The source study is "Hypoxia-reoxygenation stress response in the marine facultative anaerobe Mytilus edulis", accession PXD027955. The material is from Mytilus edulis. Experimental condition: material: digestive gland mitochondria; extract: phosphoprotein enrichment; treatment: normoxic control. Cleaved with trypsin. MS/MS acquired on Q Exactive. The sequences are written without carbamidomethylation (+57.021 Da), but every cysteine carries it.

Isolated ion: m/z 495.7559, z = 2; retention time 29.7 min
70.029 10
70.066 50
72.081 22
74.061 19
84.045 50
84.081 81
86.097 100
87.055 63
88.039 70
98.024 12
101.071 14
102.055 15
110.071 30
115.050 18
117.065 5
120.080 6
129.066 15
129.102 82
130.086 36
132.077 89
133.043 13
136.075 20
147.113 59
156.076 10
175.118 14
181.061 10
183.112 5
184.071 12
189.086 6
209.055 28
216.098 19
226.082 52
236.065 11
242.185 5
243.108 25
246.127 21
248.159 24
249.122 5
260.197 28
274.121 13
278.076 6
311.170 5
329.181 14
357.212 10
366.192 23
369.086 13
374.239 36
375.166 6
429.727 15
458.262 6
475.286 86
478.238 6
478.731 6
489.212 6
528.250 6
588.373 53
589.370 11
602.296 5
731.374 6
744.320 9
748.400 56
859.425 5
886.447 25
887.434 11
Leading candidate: NQCITNLK
Estimated probability: 99%
Elemental formula: C40H71N13O14S; Precursor mass error: +0.8 ppm; Backbone bonds with an ion: 6 of 7; Stretches of unproven order: N1-Q2
Fragment annotation: 147.113 y1 +K | 260.197 y2 +L | 374.239 y3 +N | 475.286 y4 +T | 588.373 y5 +I | 748.400 y6 +C | 243.108 b2 +NQ | 129.102 y1-H2O | 130.086 y1-NH3 | 242.185 y2-H2O | 357.212 y3-NH3 | 458.262 y4-NH3 | 731.374 y6-NH3 | 366.192 y6-NH3(2+) | 859.425 y7-NH3 | 429.727 y7-H2O(2+) | 226.082 b2-NH3 | 87.055 a1 | 216.098 internal TN | 246.127 internal CI-CO | 274.121 internal CI | 311.170 internal ITN-H2O | 329.181 internal ITN | 375.166 internal CIT | 489.212 internal CITN | 74.061 T immonium | 84.045 Q-NH3 immonium | 84.081 K-NH3 immonium | 86.097 L/I immonium | 101.071 Q immonium | 133.043 C(cam) immonium